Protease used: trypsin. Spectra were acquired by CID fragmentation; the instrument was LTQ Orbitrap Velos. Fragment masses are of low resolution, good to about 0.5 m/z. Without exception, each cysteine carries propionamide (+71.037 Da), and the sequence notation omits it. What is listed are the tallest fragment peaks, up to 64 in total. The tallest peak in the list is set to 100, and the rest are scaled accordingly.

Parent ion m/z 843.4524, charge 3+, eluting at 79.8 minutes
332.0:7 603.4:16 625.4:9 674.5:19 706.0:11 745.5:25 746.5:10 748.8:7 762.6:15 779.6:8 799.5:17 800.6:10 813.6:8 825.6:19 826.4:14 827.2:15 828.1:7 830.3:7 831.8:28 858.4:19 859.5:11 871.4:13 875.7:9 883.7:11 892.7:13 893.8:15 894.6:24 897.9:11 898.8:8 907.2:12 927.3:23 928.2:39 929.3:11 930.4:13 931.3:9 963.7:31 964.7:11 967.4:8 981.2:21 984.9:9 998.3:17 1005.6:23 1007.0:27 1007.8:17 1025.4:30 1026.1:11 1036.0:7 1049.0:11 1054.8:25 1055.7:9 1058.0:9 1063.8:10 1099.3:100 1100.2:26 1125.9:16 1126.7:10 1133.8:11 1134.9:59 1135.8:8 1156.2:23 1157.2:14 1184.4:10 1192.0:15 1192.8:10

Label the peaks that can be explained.
603.4	y6
674.5	y7
706.0	b12^2+
745.5	y8
746.5	y8 13C
762.6	b13^2+
858.4	y9
883.7	b15-H2O^2+
892.7	b15^2+
928.2	b16^2+
963.7	b17^2+
967.4	y18^2+
998.3	b18-H2O^2+
1005.6	y10
1054.8	b19-H2O^2+
1063.8	b19^2+
1099.3	y20^2+ or b20^2+
1134.9	y21^2+ or b21^2+
1192.0	b22^2+

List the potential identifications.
{"IFATYSQEQVDKIFLAASLAANK": "99%"}

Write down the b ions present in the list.
b12, b13, b15, b16, b17, b19 and b22.